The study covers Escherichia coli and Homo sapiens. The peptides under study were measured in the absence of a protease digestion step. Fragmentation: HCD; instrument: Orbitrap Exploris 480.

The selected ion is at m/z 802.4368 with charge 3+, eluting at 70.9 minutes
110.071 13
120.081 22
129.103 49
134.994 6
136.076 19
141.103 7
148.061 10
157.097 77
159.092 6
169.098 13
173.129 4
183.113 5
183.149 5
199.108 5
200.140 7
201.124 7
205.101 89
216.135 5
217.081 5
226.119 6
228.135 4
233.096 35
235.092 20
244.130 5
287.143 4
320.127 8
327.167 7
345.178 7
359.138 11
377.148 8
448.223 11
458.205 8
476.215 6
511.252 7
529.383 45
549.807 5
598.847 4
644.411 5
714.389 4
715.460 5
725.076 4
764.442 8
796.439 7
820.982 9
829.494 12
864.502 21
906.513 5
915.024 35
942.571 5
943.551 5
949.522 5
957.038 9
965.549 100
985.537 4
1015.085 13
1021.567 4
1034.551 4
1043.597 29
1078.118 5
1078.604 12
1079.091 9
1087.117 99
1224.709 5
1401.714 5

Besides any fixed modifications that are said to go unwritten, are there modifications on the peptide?
Nope.

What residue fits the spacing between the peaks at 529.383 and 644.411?
The observed gap, 115.028, agrees with the residue mass of aspartate (D), 115.027.

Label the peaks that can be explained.
| m/z | ion |
|---|---|
| 529.383 | y4 |
| 644.411 | y5 +D |
| 829.494 | y7 +NA |
| 942.571 | y8 +L |
| 1224.709 | y11 +PGQ |
| 764.442 | y13++ +RF |
| 820.982 | y14++ +L |
| 864.502 | y15++ +S |
| 915.024 | y16++ +T |
| 965.549 | y17++ +T |
| 1015.085 | y18++ +V |
| 1043.597 | y19++ +G |
| 1087.117 | y20++ +S |
| 725.076 | y20+++ |
| 233.096 | b2 +TM |
| 320.127 | b3 +S |
| 377.148 | b4 +G |
| 476.215 | b5 +V |
| 200.140 | y3-NH3++ |
| 906.513 | y16-NH3++ |
| 957.038 | y17-NH3++ |
| 1078.118 | y20-H2O++ |
| 1078.604 | y20-NH3++ |
| 359.138 | b4-H2O |
| 458.205 | b5-H2O |
| 205.101 | a2 |
| 448.223 | a5 |
| 796.439 | precursor-H2O+++ |
| 129.103 | internal GV-CO |
| 157.097 | internal GV |
| 173.129 | internal VT-CO |
| 183.113 | internal VT-H2O |
| 201.124 | internal VT |
| 226.119 | internal SGV-H2O |
| 228.135 | internal LN |
| 244.130 | internal SGV |
| 345.178 | internal SGVT |
| 120.081 | imm F |

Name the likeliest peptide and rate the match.
- TMSGVTTSLRFPGQLNADLRKL (0.99)